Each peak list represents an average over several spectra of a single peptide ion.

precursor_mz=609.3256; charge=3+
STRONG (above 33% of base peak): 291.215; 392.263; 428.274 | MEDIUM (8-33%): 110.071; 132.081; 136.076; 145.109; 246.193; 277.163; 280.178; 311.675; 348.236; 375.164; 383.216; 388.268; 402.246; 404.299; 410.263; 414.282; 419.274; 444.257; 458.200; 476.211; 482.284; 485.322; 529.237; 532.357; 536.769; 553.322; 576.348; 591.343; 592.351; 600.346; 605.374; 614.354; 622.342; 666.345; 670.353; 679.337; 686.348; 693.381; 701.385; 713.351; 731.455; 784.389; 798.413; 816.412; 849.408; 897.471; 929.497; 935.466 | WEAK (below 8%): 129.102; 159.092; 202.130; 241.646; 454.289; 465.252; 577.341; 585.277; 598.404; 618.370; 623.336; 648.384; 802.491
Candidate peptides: {"[iTRAQ4plex]-THVAC[Carbamidomethyl]AIIDSWHK[iTRAQ4plex]": "secure"}
Monoisotopic mass: 1824.9549 Da | Intensity explained: 44% | Bond coverage: 11 of 12 | Order not fixed by the main ion series: T1-H2
Assignments:
110.071 → imm H
145.109 → whole tag
159.092 → imm W
241.646 → b3^2
277.163 → b4^2
291.215 → y1
383.216 → b2
410.263 → y2-H2O
428.274 → y2
454.289 → a3
465.252 → y6^2
482.284 → b3
553.322 → b4
614.354 → y3
701.385 → y4
713.351 → b5
784.389 → b6
816.412 → y5
897.471 → b7
929.497 → y6

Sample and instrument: Organism: Plasmodium falciparum. Fragmentation method: HCD.